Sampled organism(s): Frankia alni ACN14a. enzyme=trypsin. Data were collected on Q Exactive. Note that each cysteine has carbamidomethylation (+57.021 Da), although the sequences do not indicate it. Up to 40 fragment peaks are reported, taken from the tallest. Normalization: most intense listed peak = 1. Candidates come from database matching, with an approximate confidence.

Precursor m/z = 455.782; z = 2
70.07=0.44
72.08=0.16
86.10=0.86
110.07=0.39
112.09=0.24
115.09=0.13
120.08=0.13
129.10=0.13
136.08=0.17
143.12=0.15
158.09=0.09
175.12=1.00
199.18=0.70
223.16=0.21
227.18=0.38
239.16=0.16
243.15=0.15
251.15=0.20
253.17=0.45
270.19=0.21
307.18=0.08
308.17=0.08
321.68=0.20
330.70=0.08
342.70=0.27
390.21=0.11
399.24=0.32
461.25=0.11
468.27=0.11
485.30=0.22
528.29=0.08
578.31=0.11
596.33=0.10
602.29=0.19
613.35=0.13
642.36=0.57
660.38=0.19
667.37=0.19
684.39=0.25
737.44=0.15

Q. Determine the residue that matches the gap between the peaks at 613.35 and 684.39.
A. The spacing comes out at 71.04. That corresponds to alanine (A), residue mass 71.04.

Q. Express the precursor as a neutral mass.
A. 909.549 Da [(m/z − 1.00728) × 2].

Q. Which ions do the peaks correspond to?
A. P immonium = 70.07, L/I immonium = 86.10, R-NH3 immonium = 112.09, y1-NH3 = 158.09, y1 = 175.12, a2 = 199.18, b2 = 227.18, y4²⁺ = 243.15, y6²⁺ = 307.18, y7²⁺ = 342.70, y8²⁺ = 399.24, y4-NH3 = 468.27, y4 = 485.30, y6-NH3 = 596.33, y6 = 613.35, y7-NH3 = 667.37, y7 = 684.39

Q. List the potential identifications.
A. LLAGAPGRR [0.99]

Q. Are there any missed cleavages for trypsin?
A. After R8; 1 in total.

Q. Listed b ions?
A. b2.

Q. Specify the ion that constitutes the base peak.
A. mz=175.12; ion=y1; description=the last residue (R), charge 1+